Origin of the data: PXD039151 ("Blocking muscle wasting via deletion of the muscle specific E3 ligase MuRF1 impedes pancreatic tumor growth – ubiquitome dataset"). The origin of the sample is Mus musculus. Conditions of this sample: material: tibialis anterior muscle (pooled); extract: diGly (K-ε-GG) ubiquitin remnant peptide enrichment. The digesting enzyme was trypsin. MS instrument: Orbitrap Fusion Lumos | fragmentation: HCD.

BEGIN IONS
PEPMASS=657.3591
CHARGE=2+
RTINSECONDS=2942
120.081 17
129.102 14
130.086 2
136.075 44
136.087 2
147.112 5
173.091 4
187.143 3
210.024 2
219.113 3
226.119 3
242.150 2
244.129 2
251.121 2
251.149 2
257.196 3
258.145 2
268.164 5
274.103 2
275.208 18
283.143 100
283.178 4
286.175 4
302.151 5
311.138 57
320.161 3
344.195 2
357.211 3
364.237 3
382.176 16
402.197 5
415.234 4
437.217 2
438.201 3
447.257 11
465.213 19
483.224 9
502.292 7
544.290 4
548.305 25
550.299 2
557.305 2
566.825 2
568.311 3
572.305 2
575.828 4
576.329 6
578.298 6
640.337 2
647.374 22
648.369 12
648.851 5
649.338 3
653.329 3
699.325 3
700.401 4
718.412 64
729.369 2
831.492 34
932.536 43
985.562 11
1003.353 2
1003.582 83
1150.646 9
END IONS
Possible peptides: {"YFATIAVTGDKK": 0.99}
Chemical formula: C61H96N14O18; Precursor mass error: +0.7 ppm; Share of listed intensity explained: 91%; Observed mass: 1312.704 Da; Cleavage: one end was not made by the enzyme; Stretches of unproven order: G9-D10
Peak labels: y1 +K at 147.11, y2 +K at 275.21, y4 +GD at 447.26, y5 +T at 548.31, y6 +V at 647.37, y7 +A at 718.41, y8 +I at 831.49, y9 +T at 932.54, y10 +A at 1003.58, y10^2 at 502.29, y11 +F at 1150.65, y11^2 at 575.83, b2 +YF at 311.14, b3 +A at 382.18, b4 +T at 483.22, y1-18 at 129.10, y1-17 at 130.09, y2-18 at 257.20, y7-18 at 700.40, y10-18 at 985.56, y11-18^2 at 566.83, b4-18 at 465.21, b5-18 at 578.30, b6-18 at 649.34, a2 at 283.14, prec-17^2 at 648.85, internal-AT at 173.09, internal-FA at 219.11, internal-DK at 244.13, internal-VTG at 258.15, internal-ATI-18 at 268.16, internal-TGD at 274.10, internal-ATI at 286.18, internal-FAT-18 at 302.15, internal-FAT at 320.16, internal-ATIA at 357.21, internal-TGDK at 402.20, imm F at 120.08, imm Y at 136.08, y11^2 isotope at 576.33